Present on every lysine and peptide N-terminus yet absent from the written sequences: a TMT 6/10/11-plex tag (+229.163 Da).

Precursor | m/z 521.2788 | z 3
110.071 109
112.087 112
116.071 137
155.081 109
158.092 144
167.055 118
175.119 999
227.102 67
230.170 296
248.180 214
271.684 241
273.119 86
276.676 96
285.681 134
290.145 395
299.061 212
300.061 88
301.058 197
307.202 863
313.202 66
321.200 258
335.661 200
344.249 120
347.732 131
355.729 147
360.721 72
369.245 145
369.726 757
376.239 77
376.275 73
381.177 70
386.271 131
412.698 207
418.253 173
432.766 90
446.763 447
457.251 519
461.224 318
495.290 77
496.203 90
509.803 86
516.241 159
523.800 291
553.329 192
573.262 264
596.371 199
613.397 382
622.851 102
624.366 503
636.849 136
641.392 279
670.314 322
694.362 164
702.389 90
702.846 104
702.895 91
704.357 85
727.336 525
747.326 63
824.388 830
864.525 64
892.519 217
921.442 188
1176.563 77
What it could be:
1. RPSAPPGPGPEDR - 99%
Modifications: only the fixed ones; Monoisotopic mass: 1560.8211 Da; Matched intensity: 69%; Cleavages seen: 10 of 12; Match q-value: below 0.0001; Source protein: Perilipin (PLIN1, F6ZV00); Position in protein: 461-473; Precursor neutral mass: 1560.815 Da; Order taken from the database: P2-S3, P10-E11
Peak identities: 175.119: y1, 290.145: y2, 516.241: y4, 573.262: y5, 670.314: y6, 335.661: y6 2+, 727.336: y7, 824.388: y8, 412.698: y8 2+, 921.442: y9, 461.224: y9 2+, 1176.563: y12, 386.271: b1, 285.681: b3 2+, 641.392: b4, 321.200: b4 2+, 369.726: b5 2+, 418.253: b6 2+, 892.519: b7, 446.763: b7 2+, 495.290: b8 2+, 523.800: b9 2+, 636.849: b11 2+, 694.362: b12 2+, 158.092: y1-NH3, 273.119: y2-NH3, 553.329: b3-NH3, 276.676: b3-H2O 2+, 624.366: b4-NH3, 360.721: b5-H2O 2+, 613.397: a4, 864.525: a7, 155.081: int. PG, 227.102: int. PE, 381.177: int. PGPE, 496.203: int. PGPED, 112.087: imm. R-NH3, 230.170: whole tag

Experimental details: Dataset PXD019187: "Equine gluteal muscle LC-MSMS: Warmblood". The biological source of the sample is Equus caballus. Sample details: strain: Warmblood; material: gluteus medius muscle; mixed groups: myofibrillar myopathy and control horses in one TMT10 set; extract: RIPA buffer protein extract, tryptic peptides. Protease used: trypsin. MS/MS acquired on Q Exactive HF.